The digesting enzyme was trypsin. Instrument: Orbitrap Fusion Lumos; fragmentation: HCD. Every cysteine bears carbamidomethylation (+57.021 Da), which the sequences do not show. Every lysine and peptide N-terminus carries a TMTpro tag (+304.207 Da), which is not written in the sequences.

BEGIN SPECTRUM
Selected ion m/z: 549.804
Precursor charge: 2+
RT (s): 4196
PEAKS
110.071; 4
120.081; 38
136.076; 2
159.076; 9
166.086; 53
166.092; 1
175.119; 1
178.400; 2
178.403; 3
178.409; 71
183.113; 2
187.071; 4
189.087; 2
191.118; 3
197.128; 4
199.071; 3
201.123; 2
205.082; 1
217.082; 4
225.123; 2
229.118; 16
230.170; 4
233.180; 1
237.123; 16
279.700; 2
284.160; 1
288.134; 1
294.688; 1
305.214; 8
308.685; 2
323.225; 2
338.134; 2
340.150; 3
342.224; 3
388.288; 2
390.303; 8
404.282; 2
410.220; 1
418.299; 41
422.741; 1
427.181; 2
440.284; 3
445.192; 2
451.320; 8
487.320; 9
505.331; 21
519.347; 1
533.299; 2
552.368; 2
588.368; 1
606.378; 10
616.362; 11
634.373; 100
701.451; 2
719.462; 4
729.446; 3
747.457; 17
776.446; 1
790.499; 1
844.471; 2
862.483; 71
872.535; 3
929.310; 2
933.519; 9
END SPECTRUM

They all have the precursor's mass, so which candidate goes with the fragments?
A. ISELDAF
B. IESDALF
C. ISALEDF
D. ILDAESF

Option A. b and y ion matches: 8 for A, 4 for B, 4 for C and 3 for D.

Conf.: 0.99
Peak labels: [(166.086, "y1"), (237.123, "y2"), (418.299, "b1"), (505.331, "b2"), (634.373, "b3"), (747.457, "b4"), (862.483, "b5"), (933.519, "b6"), (487.320, "b2-H2O"), (616.362, "b3-H2O"), (729.446, "b4-H2O"), (844.471, "b5-H2O"), (390.303, "a1"), (606.378, "a3"), (719.462, "a4"), (159.076, "DA-CO internal"), (187.071, "DA internal"), (189.087, "SE-CO internal"), (199.071, "SE-H2O internal"), (201.123, "LD-CO internal"), (217.082, "SE internal"), (229.118, "LD internal"), (445.192, "SELD internal"), (120.081, "immonium F"), (305.214, "cleaved tag")]